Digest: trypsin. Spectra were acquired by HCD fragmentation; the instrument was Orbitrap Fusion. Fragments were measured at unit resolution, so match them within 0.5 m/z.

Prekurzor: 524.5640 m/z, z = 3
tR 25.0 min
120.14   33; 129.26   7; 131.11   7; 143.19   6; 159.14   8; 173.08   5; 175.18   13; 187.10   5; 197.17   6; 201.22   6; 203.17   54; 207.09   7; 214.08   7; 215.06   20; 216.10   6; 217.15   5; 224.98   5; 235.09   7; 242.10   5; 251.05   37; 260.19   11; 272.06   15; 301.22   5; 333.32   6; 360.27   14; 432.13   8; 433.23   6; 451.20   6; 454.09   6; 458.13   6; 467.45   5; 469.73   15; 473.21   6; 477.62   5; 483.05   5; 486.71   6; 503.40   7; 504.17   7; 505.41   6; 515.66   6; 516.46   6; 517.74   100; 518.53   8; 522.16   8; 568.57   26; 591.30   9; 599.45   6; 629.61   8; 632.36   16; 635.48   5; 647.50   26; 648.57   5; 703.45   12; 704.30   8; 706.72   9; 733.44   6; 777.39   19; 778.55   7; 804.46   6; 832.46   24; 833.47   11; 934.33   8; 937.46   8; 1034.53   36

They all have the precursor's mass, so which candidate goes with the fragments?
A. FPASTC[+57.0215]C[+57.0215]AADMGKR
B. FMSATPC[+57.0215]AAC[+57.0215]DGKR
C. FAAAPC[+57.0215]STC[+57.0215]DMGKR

Answer: B
Matched b and y ions stand at 3 for A, 10 for B and 4 for C.

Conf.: 0.99
Fragment matches:
- y1, 175.18
- y3, 360.27
- y7, 777.39
- y7 3+, 260.19
- y9, 1034.53
- y9 2+, 517.74
- y10 2+, 568.57
- y12 2+, 647.50
- y12 3+, 432.13
- a2, 251.05
- y8 or b9, 937.46
- immonium F, 120.14
- y7 iso1, 778.55